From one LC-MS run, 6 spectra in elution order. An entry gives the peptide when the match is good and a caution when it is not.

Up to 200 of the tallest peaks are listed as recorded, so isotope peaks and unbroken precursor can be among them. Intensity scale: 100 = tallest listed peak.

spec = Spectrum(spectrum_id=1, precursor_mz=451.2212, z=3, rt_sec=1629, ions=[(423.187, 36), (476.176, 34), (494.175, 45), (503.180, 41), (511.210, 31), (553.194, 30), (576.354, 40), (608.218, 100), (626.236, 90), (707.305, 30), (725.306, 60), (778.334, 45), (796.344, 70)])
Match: NVGSVVAVDQDPK + an aluminium ion in place of three protons (+23.958 Da) (site open)
Conf.: 40%
Alternative assignments: none in contention
Fragment annotation:
  608.218 y5-H2O
  626.236 y5
  796.344 y7
  725.306 y6
  494.175 y4-NH3
  778.334 y7-H2O
  511.210 y4
  707.305 y6-H2O

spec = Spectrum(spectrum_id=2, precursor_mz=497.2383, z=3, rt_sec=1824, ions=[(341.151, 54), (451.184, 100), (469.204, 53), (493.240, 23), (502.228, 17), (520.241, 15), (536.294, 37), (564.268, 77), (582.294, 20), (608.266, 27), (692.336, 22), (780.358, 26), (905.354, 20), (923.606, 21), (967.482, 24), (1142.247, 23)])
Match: QPDQLQTADGW[Dioxidation]AK
Conf.: 85%
Alternative assignments: none in contention
Error: +5.8 ppm; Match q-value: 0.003; Order not shown by the fragments: Q1-D3, T7-A8, G10-K13
Fragment annotation:
  564.268 b5-H2O
  341.151 b3
  469.204 b4
  608.266 y5
  780.358 y7
  493.240 y4
  692.336 b6-H2O
  582.294 b5

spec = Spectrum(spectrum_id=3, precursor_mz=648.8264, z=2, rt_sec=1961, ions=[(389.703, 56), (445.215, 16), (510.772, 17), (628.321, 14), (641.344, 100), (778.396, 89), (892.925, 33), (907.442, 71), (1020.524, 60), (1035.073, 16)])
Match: FELEHGFVYR
Conf.: 90%
Alternative assignments: none in contention
Error: +6.5 ppm; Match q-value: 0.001; Peptide ends: one end was not made by the enzyme; Order not shown by the fragments: F1-E2, G6-R10
Fragment annotation:
  641.344 y5
  778.396 y6
  907.442 y7
  1020.524 y8
  389.703 y6++
  510.772 y8++
  445.215 y7-H2O++

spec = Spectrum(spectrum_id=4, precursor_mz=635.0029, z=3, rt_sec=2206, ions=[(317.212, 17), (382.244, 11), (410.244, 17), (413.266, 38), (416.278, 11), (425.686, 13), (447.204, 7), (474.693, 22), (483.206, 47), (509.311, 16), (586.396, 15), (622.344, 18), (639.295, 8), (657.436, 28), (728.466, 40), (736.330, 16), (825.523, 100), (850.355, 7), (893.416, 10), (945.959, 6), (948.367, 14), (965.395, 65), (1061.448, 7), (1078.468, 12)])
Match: VGQAIENNDLPAAGLVLGK and an aluminium ion in place of three protons (+23.958 Da), position not fixed by the fragments
Conf.: 40%
Alternative assignments: none in contention
Fragment annotation:
  825.523 y9
  965.395 b9
  728.466 y8
  413.266 y9++
  657.436 y7
  410.244 internal PAAGL
  736.330 b7
  509.311 internal PAAGLV
  586.396 y6
  948.367 b9-NH3
  1078.468 b10
  1061.448 b10-NH3
  850.355 b8

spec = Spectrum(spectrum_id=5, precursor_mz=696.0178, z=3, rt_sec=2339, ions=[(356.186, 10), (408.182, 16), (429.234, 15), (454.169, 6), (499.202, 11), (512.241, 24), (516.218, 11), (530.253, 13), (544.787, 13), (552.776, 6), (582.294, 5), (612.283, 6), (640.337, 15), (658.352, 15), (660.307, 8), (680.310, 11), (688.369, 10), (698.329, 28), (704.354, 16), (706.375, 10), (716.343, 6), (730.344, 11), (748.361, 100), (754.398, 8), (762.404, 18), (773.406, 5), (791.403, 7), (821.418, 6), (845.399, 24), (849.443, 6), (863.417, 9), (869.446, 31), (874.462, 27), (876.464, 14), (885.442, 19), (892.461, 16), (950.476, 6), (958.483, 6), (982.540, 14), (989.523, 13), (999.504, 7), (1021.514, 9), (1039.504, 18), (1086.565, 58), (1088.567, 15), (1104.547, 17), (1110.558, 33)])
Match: none found

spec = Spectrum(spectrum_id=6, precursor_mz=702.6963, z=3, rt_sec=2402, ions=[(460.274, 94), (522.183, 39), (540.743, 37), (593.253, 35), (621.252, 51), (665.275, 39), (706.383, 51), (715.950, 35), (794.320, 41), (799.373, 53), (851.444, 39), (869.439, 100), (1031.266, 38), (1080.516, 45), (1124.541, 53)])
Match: KFETLSYLPDLTDVELAK plus an aluminium ion in place of three protons (+23.958 Da), site not determined
Conf.: 40%
Alternative assignments: none in contention
Fragment annotation:
  869.439 b7
  460.274 y4
  799.373 y7
  1124.541 y10
  706.383 b6
  851.444 y15++
  665.275 internal PDLTD[Cation:Al]V

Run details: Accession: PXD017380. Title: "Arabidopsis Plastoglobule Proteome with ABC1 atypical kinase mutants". Taxon: Arabidopsis thaliana. Proteins were proteolysed with trypsin. Spectrometer: Q Exactive.